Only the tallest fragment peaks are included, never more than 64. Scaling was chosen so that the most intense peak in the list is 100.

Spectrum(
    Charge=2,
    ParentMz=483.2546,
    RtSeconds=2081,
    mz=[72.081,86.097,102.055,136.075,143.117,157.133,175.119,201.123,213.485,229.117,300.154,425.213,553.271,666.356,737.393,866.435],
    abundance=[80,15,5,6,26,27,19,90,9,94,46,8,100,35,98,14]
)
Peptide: VEAIGAYSR (99%)
Chemical formula: C42H68N12O14
Calculated monoisotopic mass: 964.4978 Da
Precursor error: -3.3 ppm
Share of listed intensity explained: 91%
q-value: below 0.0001
Measured neutral mass: 964.495 Da
Order taken from the database: G5-A6, Y7-S8
What each peak is: 553.271 = y5, 737.393 = y7, 229.117 = b2, 201.123 = a2, 72.081 = imm(V), 300.154 = b3, 666.356 = y6, 175.119 = y1, 86.097 = imm(L/I), 866.435 = y8, 425.213 = y3, 136.075 = imm(Y), 102.055 = imm(E)

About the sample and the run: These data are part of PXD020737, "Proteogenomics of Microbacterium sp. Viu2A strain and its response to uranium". Organism: Microbacterium sp. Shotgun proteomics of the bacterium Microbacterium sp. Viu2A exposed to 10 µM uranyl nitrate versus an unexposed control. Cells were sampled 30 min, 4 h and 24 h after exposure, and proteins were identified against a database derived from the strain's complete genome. Conditions of this sample: strain: Viu2A. Digestion: trypsin. Instrument used: Q Exactive HF.